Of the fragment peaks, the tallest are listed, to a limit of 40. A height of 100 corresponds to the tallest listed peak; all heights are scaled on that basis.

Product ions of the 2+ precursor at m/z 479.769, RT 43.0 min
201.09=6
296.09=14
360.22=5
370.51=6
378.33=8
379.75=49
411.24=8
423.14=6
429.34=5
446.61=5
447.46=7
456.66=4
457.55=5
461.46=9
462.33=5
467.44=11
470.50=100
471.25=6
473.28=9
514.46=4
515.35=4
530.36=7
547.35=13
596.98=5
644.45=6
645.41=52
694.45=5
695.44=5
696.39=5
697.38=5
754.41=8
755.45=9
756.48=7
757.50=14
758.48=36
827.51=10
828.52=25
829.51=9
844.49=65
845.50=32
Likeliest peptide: LSLN(+0.98)GINAR
Confidence: secure
PTMs: deamidation on N4
Molecular formula: C40H71N13O14
Cleavages seen: 6 of 8
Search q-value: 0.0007
Source protein: GTP diphosphokinase (relA, Q183H8)
Organism: Clostridioides difficile
What each peak is: b2 at 201.09 | y3 at 360.22 | y7++ at 379.75 | b4-H2O at 411.24 | b4 at 429.34 | precursor-H2O++ at 470.50 | y4 at 473.28 | y5 at 530.36 | y6 at 645.41 | b7-NH3 at 696.39 | y7 at 758.48 | y8-H2O at 827.51 | y8-NH3 at 828.52 | y8-NH3 M+1 at 829.51 | y8 at 845.50

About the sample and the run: organism=Clostridioides difficile 630. Conditions of this sample: strain: 630Δerm; material: cells; extract: cytosolic protein fraction; medium: brain heart infusion (BHI) complex medium; time: late exponential phase; internal standard: 15N-labelled cells grown on 15N-CDCM. Enzyme: trypsin. For these measurements the instrument was LTQ Orbitrap Velos and fragmentation was done by CID. Fragment tolerance: 0.5 m/z.